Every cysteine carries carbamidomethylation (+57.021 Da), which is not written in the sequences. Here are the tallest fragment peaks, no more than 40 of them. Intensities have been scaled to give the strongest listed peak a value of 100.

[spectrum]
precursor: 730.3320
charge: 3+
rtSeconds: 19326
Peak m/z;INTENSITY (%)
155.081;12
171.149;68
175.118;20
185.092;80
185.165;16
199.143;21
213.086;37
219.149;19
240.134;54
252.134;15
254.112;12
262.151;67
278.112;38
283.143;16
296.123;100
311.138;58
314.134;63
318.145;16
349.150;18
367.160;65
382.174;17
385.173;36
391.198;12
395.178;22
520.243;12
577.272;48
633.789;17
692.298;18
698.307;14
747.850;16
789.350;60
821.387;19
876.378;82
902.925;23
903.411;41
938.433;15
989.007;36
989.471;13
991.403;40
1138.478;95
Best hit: DPTAYFVEKFDSPDWESR
How sure: 0.99
Other candidates: none
Modifications: none; Chemical formula: C100H137N23O33; Precursor error: -0.3 ppm; Intensity explained: 72%; Backbone bonds with an ion: 16 of 17; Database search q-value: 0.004; Protein: Calreticulin (TRIADDRAFT_63359, B3S3X6); Neutral mass: 2187.974 Da; Peptide ends: one end was not made by the enzyme; Order not fixed by the main ion series: D1-P2
Explained peaks: 175.118 -> y1 | 262.151 -> y2 | 391.198 -> y3 | 577.272 -> y4 | 692.298 -> y5 | 789.350 -> y6 | 395.178 -> y6^2 | 876.378 -> y7 | 991.403 -> y8 | 1138.478 -> y9 | 633.789 -> y10^2 | 698.307 -> y11^2 | 747.850 -> y12^2 | 821.387 -> y13^2 | 938.433 -> y15^2 | 213.086 -> b2 | 314.134 -> b3 | 385.173 -> b4 | 296.123 -> b3-H2O | 367.160 -> b4-H2O | 185.092 -> a2 | 283.143 -> int(YF-CO) | 311.138 -> int(YF) | 382.174 -> int(AYF) | 520.243 -> int(EKFD)

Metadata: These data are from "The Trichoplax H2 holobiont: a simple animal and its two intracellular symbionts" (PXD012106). Material from Trichoplax sp. H2 was analysed. The sample: material: whole animals. Proteolysis: trypsin. MS instrument: Q Exactive | fragmentation: HCD.